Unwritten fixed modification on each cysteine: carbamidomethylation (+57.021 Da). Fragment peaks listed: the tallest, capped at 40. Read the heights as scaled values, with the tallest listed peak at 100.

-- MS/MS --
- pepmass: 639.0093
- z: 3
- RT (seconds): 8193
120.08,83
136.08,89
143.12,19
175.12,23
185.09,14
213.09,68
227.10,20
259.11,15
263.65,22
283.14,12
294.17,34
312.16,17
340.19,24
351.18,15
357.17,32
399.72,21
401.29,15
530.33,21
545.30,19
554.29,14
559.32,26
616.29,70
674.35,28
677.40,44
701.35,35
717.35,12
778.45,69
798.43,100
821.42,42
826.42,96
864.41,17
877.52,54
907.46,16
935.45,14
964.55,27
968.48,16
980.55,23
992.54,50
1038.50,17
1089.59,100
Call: LRCEGPIPDVTFELLR, probability 0.99
Formula: C85H139N23O25S
Bonds covered: 10 of 15
From protein: Alpha-1B-glycoprotein (A1BG, P04217)
Measured neutral mass: 1914.006 Da
Annotation: y1+ +R = 175.12 | y3+ +LL = 401.29 | y4+ +E = 530.33 | y5+ +F = 677.40 | y6+ +T = 778.45 | y7+ +V = 877.52 | y8+ +D = 992.54 | y9+ +P = 1089.59 | y9++ = 545.30 | b5+ = 616.29 | b6++ +P = 357.17 | b7+ +I = 826.42 | b9+ +PD = 1038.50 | a7+ = 798.43 | int PD-CO = 185.09 | int PD = 213.09 | int PDV = 312.16 | F immonium = 120.08
Probable second peptide in the scan: QQTVGGVNYFFDVEVGR [z=3] - y5+ = 559.32 | y6+ = 674.35 | y7+ = 821.42 | y8+ = 968.48

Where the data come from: Source organism: Homo sapiens. Experimental condition: material: stimulated saliva; extract: LysC and trypsin digest; method: nano-LC C18 reversed phase, Q Exactive HF, top12 DDA HCD. The data were collected using HCD fragmentation.